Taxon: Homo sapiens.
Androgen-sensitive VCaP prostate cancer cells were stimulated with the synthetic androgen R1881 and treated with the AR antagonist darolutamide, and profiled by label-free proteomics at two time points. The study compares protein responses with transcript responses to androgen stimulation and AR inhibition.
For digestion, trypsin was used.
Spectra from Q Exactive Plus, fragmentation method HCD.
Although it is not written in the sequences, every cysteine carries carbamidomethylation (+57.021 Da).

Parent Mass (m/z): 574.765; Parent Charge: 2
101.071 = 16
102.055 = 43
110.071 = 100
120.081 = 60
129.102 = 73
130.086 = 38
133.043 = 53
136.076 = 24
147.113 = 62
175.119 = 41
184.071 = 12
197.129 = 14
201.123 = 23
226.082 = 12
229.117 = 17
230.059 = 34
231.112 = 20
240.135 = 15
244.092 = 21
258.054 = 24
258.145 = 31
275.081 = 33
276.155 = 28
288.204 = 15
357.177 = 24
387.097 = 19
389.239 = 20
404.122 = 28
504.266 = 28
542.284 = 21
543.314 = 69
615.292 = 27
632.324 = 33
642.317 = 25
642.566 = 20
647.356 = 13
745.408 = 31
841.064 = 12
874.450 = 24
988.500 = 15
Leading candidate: CNELQDIEK
Confidence: 99%
Mods: only the fixed ones | Calculated mass: 1147.5179 Da | Bonds covered: 8 of 8 | Precursor neutral mass: 1147.515 Da
Peak labels:
y1-H2O	129.102
y1	147.113
a1	133.043
Imm-E	102.055
y1-NH3	130.086
b2	275.081
y5	632.324
y6	745.408
y2-H2O	258.145
b3	404.122
y4	504.266
y2	276.155
y5-NH3	615.292
y7	874.450
internal NEL	357.177
b2-NH3	258.054
internal DI-CO	201.123
internal NE	244.092
y3	389.239
b3-NH3	387.097
internal DI	229.117
Imm-Q	101.071
y8	988.500
internal NE-H2O	226.082